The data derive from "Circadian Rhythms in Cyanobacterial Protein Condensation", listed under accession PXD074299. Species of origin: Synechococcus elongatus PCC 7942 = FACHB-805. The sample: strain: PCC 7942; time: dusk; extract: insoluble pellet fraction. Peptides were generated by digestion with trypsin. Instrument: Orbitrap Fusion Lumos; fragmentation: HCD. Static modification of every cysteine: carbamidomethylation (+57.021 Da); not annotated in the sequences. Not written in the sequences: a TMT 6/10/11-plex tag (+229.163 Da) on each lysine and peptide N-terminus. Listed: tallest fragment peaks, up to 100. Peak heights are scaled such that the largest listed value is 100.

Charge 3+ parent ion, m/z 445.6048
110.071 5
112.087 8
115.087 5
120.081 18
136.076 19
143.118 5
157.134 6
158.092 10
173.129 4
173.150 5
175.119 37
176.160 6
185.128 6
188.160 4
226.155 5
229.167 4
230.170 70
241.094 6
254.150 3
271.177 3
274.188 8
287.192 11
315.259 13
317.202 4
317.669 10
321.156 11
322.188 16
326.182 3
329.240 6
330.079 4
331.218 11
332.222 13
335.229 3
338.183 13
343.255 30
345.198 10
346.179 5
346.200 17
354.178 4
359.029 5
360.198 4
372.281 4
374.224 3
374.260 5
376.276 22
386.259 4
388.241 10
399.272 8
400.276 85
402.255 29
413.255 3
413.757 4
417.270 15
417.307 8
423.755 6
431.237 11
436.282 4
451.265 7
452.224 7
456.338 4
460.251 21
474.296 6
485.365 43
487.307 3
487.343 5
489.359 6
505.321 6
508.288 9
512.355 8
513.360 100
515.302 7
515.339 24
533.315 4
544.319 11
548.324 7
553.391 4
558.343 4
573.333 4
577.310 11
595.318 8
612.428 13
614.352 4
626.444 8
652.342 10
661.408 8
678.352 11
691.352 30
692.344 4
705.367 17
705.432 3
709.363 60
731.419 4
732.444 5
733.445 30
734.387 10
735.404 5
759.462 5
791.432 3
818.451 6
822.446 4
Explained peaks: y1 +R (175.12) | y2 +Y (338.18) | y3 +L (451.27) | y4 +G (508.29) | y5 +S (595.32) | y6 +G (652.34) | y7 +G (709.36) | y8 +I (822.45) | b1 +I (343.26) | b2 +G (400.28) | b3 +I (513.36) | b4 +I (626.44) | y1-NH3 (158.09) | y2-NH3 (321.16) | y5-H2O (577.31) | y6-H2O++ (317.67) | y7-H2O (691.35) | y7-H2O++ (346.18) | a1 (315.26) | a2 (372.28) | a3 (485.37) | immonium R-NH3 (112.09) | immonium Y (136.08) | intact tag (230.17) | y7-H2O iso1 (692.34)
Candidate: IGIIGGSGLYR [firm, 99%]
Chemical formula: C58[13C]4H104N15[15N]O16 | Theoretical neutral mass: 1333.7921 Da | Precursor mass error: +0.4 ppm | Matched intensity: 51% | Cleavages seen: 10 of 10 | Protein: S-methyl-5'-thioadenosine phosphorylase (mtnP, Q31PR6) | Taxon: Synechococcus elongatus